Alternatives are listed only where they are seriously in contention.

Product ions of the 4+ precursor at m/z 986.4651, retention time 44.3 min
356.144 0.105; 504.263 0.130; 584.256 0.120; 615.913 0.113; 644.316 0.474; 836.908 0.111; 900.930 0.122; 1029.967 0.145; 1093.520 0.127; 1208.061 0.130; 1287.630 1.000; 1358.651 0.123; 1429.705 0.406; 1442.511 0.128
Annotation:
- y4, 504.263
- y11, 1287.630
- y11++, 644.316
- y12 +A, 1358.651
- b12, 1429.705
- b15++ +ELE, 900.930
- b18++ +QEQ, 1093.520
- b20++ +DN, 1208.061
- int PEE, 356.144
- int PEEEV, 584.256
Best match: KEQVKEEEQTAEELEQEQDNVAAPEEEVTVVEEK (60%) or something unlisted (40%)
Precursor neutral mass: 3941.831 Da

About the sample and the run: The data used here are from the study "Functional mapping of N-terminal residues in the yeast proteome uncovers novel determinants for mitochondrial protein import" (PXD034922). The biological source of the sample is Saccharomyces cerevisiae. Sample details: strain: BY4741; material: cells; genotype: ARD1-protein A tagged; treatment: bait Ard1p (NatA); extract: IgG affinity purification of translating ribosomes (sel-TRAP). Proteolysis was carried out with trypsin. Instrument: Q Exactive, HCD.